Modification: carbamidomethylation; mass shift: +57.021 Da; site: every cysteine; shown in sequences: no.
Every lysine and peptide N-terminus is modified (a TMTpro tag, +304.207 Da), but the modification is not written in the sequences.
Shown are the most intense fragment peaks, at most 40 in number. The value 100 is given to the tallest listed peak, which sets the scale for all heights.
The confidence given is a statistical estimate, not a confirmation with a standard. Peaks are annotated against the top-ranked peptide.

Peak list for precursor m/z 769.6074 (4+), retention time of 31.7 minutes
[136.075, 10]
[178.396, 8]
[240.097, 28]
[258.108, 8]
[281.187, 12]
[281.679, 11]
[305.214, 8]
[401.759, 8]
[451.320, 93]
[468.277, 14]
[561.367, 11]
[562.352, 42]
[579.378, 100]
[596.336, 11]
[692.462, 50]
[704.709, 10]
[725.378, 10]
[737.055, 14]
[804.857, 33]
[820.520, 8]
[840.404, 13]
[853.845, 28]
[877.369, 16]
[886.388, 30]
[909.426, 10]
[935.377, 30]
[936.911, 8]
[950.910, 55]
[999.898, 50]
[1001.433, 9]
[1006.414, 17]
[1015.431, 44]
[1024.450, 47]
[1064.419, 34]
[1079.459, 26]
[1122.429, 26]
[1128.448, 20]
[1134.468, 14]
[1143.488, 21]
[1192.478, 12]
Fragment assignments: Y immonium = 136.075, internal-QE-H2O = 240.097, internal-QE = 258.108, y2-NH3++ = 281.679, whole tag = 305.214, y1+ = 451.320, b1+ = 468.277, y2-H2O+ = 561.367, y2-NH3+ = 562.352, y2+ = 579.378, b2+ = 596.336, y3+ = 692.462, b3+ = 725.378, b11-H3PO4++ = 804.857, y4+ = 820.520, b4+ = 840.404, b11++ = 853.845, b12-H3PO4++ = 886.388, b5-H3PO4+ = 909.426, b12++ = 935.377, b13-H3PO4++ = 950.910, b13++ = 999.898, b14-H3PO4++ = 1015.431, b6-H3PO4+ = 1024.450, b14++ = 1064.419, b15-H3PO4++ = 1079.459, b6+ = 1122.429, b15++ = 1128.448, b16-H3PO4++ = 1143.488, b16++ = 1192.478
Top candidate: YQEDS[+79.9663]DPERSDYEEQQLQK [98%]
Modified residues: phosphorylation on S5; Error: +0.1 ppm; Intensity explained: 88%; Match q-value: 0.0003; Stretches of unproven order: S5-D6, P7-D11

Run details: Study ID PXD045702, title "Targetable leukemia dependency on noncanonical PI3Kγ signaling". organism=Homo sapiens. The proteins had been digested by trypsin. Setup: Orbitrap Fusion Lumos, HCD.